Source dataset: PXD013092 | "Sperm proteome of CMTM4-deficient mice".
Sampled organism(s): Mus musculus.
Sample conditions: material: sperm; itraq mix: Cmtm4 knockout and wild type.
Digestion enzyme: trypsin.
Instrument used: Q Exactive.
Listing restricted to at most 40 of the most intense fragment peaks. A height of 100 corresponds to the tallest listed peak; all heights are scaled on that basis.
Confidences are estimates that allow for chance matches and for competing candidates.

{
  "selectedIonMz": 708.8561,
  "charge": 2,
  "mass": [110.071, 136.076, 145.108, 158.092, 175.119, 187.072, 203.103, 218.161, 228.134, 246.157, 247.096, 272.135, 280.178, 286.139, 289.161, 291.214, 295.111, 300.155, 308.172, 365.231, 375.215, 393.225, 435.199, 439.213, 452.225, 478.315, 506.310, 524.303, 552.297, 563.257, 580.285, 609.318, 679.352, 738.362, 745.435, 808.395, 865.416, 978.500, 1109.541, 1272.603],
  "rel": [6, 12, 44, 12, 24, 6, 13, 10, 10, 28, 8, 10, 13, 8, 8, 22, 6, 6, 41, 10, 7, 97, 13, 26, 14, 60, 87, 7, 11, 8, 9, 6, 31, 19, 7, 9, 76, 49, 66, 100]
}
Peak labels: y1 +R (175.119), y3 +GG (289.161), y4 +Y (452.225), y5 +Q (580.285), y6 +V (679.352), y7 +E (808.395), y8 +G (865.416), y9 +I (978.500), y10 +M (1109.541), b1 +(+144.10)-Y (308.172), b2 +M (439.213), b3 +I (552.297), b4 +G (609.318), b5 +E (738.362), y1-NH3 (158.092), y3-NH3 (272.135), y4-NH3 (435.199), y5-NH3 (563.257), a1 (280.178), a3 (524.303), int. GE (187.072), int. VQ (228.134), int. GEV (286.139), int. IGE (300.155), immonium Y (136.076), intact tag (145.108)
Possible identities:
1) (+144.10)-YMIGEVQYGGR - 99%
Modifications: an iTRAQ 4-plex tag on the N-terminus; Molecular formula: C60[13C]3H97N16[15N]O18S; Error: -0.9 ppm; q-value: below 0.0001; Neutral mass: 1415.698 Da; Stretches of unproven order: none